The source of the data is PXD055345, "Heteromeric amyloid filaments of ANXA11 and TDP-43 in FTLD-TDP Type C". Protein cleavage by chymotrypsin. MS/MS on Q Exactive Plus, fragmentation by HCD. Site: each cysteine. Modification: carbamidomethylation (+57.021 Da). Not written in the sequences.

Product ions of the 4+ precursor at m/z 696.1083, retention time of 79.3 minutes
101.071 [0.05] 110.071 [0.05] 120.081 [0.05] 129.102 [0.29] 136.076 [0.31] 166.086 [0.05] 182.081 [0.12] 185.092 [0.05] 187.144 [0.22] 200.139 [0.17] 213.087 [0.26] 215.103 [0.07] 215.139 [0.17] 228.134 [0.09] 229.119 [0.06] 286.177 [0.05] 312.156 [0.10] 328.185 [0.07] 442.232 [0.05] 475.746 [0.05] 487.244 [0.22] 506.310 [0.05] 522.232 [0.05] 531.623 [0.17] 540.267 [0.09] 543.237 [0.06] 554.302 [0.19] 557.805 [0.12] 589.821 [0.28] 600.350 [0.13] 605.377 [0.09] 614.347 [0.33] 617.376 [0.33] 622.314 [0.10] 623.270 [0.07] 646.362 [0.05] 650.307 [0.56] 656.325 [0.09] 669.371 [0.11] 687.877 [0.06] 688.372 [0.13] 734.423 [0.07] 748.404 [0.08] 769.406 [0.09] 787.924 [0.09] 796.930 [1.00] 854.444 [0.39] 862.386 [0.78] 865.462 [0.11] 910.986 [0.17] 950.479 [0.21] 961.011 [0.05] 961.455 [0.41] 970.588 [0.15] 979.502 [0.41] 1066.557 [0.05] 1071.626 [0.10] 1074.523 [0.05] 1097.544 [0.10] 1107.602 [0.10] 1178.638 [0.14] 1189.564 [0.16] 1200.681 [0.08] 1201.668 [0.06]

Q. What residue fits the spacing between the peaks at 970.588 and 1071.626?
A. Taking the difference yields 101.038, in agreement with threonine (T), residue mass 101.048.

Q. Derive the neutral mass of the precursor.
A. 2780.404 Da [(m/z − 1.00728) × 4].

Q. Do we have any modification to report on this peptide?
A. No, none.

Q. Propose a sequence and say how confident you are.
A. RVCAYPDVIDPSAHETPKQPVVRF (prob. 0.99)

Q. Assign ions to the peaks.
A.
101.071: immonium Q
110.071: immonium H
120.081: b2-NH3++
136.076: immonium Y
166.086: y1
185.092: PS internal
213.087: PD internal
215.103: DV internal
229.119: ID internal
312.156: PDV internal
328.185: DVI internal
487.244: b4
522.232: PSAHE internal
531.623: y14+++
540.267: PDVID internal
600.350: y5-NH3
617.376: y5
622.314: a5
650.307: b5
669.371: y11++
748.404: y13++
787.924: y14-H2O++
796.930: y14++
854.444: y15++
862.386: b7
910.986: y16++
961.455: b8
970.588: y8
1066.557: y19++
1071.626: y9
1189.564: b10
1200.681: y10
Likely co-fragmented peptide: TLAKNMEVRAIF [z=2] - b2 215.139, b3 286.177, y4 506.310, y5 605.377, y6 734.423, y7 865.462, y8 979.502, y9 1107.602, y10 1178.638